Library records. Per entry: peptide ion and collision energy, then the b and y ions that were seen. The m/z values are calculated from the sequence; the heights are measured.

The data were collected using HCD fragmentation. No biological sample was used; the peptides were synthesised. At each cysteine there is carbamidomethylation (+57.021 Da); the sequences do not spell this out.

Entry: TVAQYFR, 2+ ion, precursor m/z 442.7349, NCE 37
175.1190 300 y1
201.1234 260 b2
272.1605 10 b3
322.1874 100 y2
485.2507 210 y3
613.3093 160 y4
684.3464 999 y5
783.4148 40 y6

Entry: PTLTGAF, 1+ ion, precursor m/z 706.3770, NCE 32
166.0863 259 y1
199.1077 999 b2
312.1918 588 b3
413.2395 435 b4
470.2609 165 b5
508.2766 188 y5
541.2980 259 b6

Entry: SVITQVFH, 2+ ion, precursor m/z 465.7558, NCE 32
156.0768 839 y1
187.1077 819 b2
300.1918 70 b3
303.1452 999 y2
316.1635 40 y5²⁺
372.7056 20 y6²⁺
402.2136 360 y3
530.2722 220 y4
631.3198 879 y5
744.4039 639 y6

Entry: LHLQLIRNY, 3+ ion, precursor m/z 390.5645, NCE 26
182.0812 90 y1
246.6501 50 b4²⁺
251.1503 400 b2
283.1583 30 y4²⁺
296.1241 20 y2
303.1921 10 b5²⁺
339.7003 20 y5²⁺
364.2343 280 b3
437.7847 90 b7²⁺
452.2252 999 y3
492.2929 689 b4
494.8062 210 b8²⁺
528.8011 30 y8²⁺
565.3093 899 y4
605.3770 380 b5
678.3933 240 y5

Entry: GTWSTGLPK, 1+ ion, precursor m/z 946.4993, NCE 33
147.1128 80 y1
159.0764 30 b2
244.1656 999 y2
345.1557 50 b3
357.2496 110 y3
414.2711 220 y4
432.1878 80 b4
515.3188 150 y5
590.2569 140 b6
602.3508 160 y6
703.3409 140 b7
788.4301 70 y7

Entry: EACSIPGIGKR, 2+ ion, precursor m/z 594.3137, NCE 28
175.1190 32 y1
201.0870 32 b2
360.2354 53 y3
361.1176 64 b3
448.1497 64 b4
494.2738 128 y9²⁺
529.7924 42 y10²⁺
530.3409 21 y5
561.2337 42 b5
627.3937 999 y6
740.4777 74 y7
827.5098 159 y8
987.5404 64 y9

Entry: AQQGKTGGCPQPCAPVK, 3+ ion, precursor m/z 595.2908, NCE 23
147.1128 20 y1
200.1030 390 b2
328.1616 80 b3
336.1772 90 b7²⁺
343.2340 40 y3
444.7032 100 b9²⁺
448.7366 599 y8²⁺
493.2296 40 b10²⁺
513.2780 20 b5
528.7519 30 y9²⁺
557.2589 160 b11²⁺
574.3018 20 y5
585.7734 30 y11²⁺
636.2972 20 y12²⁺
671.3545 819 y6
700.3447 20 y13²⁺
721.3192 10 b14²⁺
728.3686 30 b8
728.8554 390 y14²⁺
792.8847 999 y15²⁺
799.4131 30 y7
888.3992 300 b9
896.4658 290 y8
1113.5106 30 b11

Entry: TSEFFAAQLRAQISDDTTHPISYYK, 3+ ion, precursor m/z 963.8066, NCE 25
147.1128 214 y1
189.0870 214 b2
318.1296 500 b3
465.1980 285 b4
560.2715 143 y4
612.2664 143 b5
612.7984 143 y10²⁺
675.8437 143 b12²⁺
683.3035 71 b6
770.4083 714 y6
907.4672 143 y7
947.9683 285 y16²⁺
1004.5104 143 y17²⁺
1060.5059 214 b19²⁺
1068.5397 285 y18²⁺
1104.0582 714 y19²⁺
1109.5626 143 y9
1139.5768 999 y20²⁺
1213.1110 856 y21²⁺
1224.5895 71 y10
1286.6451 500 y22²⁺
1290.6219 71 b23²⁺
1339.6165 143 y11
1351.1665 357 y23²⁺
1372.1536 71 b24²⁺
1394.6825 71 y24²⁺
1426.6486 143 y12

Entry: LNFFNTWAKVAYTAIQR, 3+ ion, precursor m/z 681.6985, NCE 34
175.1190 200 y1
228.1343 969 b2
303.1775 90 y2
375.2027 160 b3
376.2085 60 y6²⁺
416.2616 140 y3
487.2987 290 y4
525.3087 100 y9²⁺
560.8273 50 y10²⁺
588.3464 509 y5
653.8669 110 y11²⁺
704.3908 120 y12²⁺
751.4097 719 y6
761.4122 220 y13²⁺
822.4468 999 y7
834.9465 380 y14²⁺
908.4807 440 y15²⁺
921.5153 829 y8
965.5021 210 y16²⁺
1049.6102 500 y9
1120.6473 490 y10
1306.7267 180 y11
1407.7743 70 y12